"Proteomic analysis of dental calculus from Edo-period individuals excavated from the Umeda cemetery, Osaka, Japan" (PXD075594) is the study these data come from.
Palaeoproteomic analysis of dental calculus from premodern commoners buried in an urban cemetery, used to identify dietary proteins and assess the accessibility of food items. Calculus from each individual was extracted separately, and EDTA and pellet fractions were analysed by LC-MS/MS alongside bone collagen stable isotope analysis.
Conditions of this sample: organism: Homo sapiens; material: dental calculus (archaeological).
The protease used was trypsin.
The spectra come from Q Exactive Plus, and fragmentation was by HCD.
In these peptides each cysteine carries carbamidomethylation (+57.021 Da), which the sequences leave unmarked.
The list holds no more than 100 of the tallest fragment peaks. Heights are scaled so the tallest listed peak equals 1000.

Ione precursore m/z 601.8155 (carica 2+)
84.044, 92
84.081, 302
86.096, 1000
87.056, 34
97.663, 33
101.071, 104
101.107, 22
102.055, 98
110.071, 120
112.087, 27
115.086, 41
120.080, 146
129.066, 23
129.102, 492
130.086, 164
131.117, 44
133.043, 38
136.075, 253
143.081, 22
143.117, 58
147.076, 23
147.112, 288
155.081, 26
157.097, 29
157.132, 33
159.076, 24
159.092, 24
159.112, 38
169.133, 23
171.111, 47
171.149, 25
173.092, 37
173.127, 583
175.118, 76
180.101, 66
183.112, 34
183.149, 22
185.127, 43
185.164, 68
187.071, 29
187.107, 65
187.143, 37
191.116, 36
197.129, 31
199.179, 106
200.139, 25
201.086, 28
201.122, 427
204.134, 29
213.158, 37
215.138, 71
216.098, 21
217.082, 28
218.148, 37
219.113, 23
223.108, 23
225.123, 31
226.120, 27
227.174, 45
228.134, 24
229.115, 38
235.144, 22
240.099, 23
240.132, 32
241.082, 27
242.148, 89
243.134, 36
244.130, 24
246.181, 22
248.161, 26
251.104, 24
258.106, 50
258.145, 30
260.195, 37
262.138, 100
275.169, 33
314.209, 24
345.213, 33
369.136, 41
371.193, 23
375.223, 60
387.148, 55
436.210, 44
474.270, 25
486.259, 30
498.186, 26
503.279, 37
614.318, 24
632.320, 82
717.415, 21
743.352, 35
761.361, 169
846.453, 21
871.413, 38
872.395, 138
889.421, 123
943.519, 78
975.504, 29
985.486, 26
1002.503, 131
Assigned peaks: 147.112 y1 +K, 262.138 y2 +D, 375.223 y3 +I, 503.279 y4 +Q, 632.320 y5 +E, 761.361 y6 +E, 889.421 y7 +Q, 1002.503 y8 +L, 201.122 b2 +SL, 314.209 b3 +L, 129.102 y1-H2O, 130.086 y1-NH3, 244.130 y2-H2O, 743.352 y6-H2O, 871.413 y7-H2O, 872.395 y7-NH3, 436.210 y7-H2O²⁺, 985.486 y8-NH3, 183.112 b2-H2O, 173.127 a2, 199.179 int. LL-CO, 227.174 int. LL, 229.115 int. ID, 240.099 int. QE-H2O, 242.148 int. LQ, 258.106 int. QE, 369.136 int. QEE-H2O, 371.193 int. LQE, 387.148 int. QEE, 84.044 imm E-H2O, 84.081 imm K-NH3, 86.096 imm L/I, 101.071 imm Q, 101.107 imm K, 102.055 imm E
Top hit: SLLQEEQIDK [secure, 99%]
Formula: C51H87N13O20
Monoisotopic mass: 1201.6190 Da
Precursor mass error: -2.1 ppm
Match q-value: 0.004
Observed mass: 1201.616 Da
Termini: one end was not made by the enzyme
Order taken from the database: S1-L2